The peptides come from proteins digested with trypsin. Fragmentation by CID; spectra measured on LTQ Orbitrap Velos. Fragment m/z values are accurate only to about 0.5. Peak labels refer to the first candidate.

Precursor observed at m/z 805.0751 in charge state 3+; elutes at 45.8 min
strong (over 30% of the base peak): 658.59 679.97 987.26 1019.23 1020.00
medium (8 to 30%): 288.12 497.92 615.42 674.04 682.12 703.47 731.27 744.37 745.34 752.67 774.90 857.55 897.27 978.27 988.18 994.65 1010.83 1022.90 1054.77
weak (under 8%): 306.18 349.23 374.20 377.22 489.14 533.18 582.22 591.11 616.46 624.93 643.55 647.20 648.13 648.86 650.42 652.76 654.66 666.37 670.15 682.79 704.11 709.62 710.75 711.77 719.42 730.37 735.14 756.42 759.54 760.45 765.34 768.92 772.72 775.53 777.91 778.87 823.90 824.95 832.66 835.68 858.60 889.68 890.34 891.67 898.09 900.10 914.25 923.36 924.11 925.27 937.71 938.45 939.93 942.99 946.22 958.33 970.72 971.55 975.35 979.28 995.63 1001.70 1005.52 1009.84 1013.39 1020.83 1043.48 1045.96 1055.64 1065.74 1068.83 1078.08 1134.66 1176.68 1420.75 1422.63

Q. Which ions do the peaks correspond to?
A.
615.42: y5
744.37: y6 +E
857.55: y7 +I
994.65: y8 +H
1065.74: y9 +A
1420.75: y12 +LNQ
774.90: y13^2+ +K
832.66: y14^2+ +D
897.27: y15^2+ +E
970.72: y16^2+ +M[+15.9949]
1019.23: y17^2+ +P
679.97: y17^3+
1054.77: y18^2+ +A
703.47: y18^3+
752.67: y19^3+ +F
306.18: b3 +ASF
377.22: b4 +A
288.12: b3-18
616.46: y5 13C
745.34: y6 13C
858.60: y7 13C
995.63: y8 13C

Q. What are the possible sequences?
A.
1) ASFAPM[+15.9949]EDKLNQAHIEVQQLK [99%]

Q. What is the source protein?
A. Outer dense fiber protein 2 (ODF2, A0A5G2QQD3), residues 508 to 528; number of other genes with the same peptide: 8.

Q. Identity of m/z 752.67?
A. The ion y19^3+ accounts for m/z 752.67: the last 19 residues (FAPMEDKLNQAHIEVQQLK), charge 3+.

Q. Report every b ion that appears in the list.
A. b3 and b4.